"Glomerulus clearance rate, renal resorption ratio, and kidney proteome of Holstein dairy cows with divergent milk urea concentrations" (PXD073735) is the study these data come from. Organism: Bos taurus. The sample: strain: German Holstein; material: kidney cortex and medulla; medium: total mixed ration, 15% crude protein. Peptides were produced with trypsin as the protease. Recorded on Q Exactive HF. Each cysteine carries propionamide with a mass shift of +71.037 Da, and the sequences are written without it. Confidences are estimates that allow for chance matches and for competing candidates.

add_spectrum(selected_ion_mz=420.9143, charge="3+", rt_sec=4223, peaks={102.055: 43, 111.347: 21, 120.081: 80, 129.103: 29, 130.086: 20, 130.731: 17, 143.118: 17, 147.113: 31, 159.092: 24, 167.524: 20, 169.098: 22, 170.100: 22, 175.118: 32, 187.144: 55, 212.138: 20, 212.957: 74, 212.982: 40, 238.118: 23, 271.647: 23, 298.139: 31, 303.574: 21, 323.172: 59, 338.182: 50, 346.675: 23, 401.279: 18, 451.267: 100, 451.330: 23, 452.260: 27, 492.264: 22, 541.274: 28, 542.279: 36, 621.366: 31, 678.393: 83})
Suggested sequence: TLGPTLGGLLYR (confidence 0.90)
Monoisotopic mass: 1259.7238 Da; Mass error: -2.1 ppm; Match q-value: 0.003; Protein: Organic cation transporter-like protein 2 (SLC22A18, A0AAA9TLE3); Protein positions: 409-420; Protein's organism: Bos taurus; Measured neutral mass: 1259.721 Da; Residues whose order the peaks leave open: T1-L6, G8-L9
Fragment matches: 175.118 -> y1+, 187.144 -> a2+, 338.182 -> y2+, 451.267 -> y3+, 621.366 -> y5+, 678.393 -> y6+